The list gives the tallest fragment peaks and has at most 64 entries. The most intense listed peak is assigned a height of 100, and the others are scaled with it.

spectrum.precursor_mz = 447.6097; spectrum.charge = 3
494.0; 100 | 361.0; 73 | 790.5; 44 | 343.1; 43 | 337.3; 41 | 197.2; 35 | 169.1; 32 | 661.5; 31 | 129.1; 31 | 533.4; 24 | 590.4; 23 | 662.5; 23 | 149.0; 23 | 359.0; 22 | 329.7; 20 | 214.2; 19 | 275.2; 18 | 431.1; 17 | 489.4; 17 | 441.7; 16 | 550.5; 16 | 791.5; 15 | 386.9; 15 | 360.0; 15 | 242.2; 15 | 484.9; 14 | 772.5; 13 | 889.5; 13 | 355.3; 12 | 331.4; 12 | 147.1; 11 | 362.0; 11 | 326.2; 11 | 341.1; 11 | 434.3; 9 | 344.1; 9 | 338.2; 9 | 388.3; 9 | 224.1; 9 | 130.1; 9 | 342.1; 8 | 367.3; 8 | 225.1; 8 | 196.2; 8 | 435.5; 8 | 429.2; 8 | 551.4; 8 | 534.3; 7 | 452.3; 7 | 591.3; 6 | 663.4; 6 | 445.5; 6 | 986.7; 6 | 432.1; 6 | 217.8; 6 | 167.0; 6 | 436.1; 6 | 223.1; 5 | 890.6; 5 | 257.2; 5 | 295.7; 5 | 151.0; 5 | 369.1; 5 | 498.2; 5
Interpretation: QILPVEATTIKK (0.99)
PTMs: none
Calculated monoisotopic mass: 1339.8075 Da
Mass error: -0.2 ppm
Protein match: DUF4340 domain-containing protein (Ccel_0298, B8I5A5)
Residues: 181-192
Species: Ruminiclostridium cellulolyticum
Order not shown by the fragments: Q1-I2
Matched peaks: 147.1 (y1), 275.2 (y2), 388.3 (y3), 489.4 (y4), 590.4 (y5), 295.7 (y5^2), 661.5 (y6), 331.4 (y6^2), 790.5 (y7), 889.5 (y8), 445.5 (y8^2), 986.7 (y9), 494.0 (y9^2), 329.7 (y9^3), 550.5 (y10^2), 242.2 (b2), 355.3 (b3), 452.3 (b4), 129.1 (y1-H2O), 257.2 (y2-H2O), 772.5 (y7-H2O), 386.9 (y7-H2O^2), 484.9 (y9-H2O^2), 224.1 (b2-H2O), 337.3 (b3-H2O), 434.3 (b4-H2O), 533.4 (b5-H2O), 214.2 (a2), 367.3 (b7-H2O^2 or y10^3), 441.7 (precursor-H2O^3), 591.3 (y5 iso1), 791.5 (y7 iso1), 890.6 (y8 iso1)

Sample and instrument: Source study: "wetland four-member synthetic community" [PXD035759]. Conditions of this sample: organism: Ruminiclostridium cellulolyticum + Desulfovibrio vulgaris + Methanospirillum hungatei + Methanosaeta concilii; strain: H10 + Hildenborough + JF-1 + GP6; material: cells (quad-culture cell pellet); medium: modified VM medium with 10 g/L cellulose. Proteolysis: trypsin. Setup: LTQ Orbitrap Elite, HCD. MS2 resolution: low (0.5 m/z tolerance).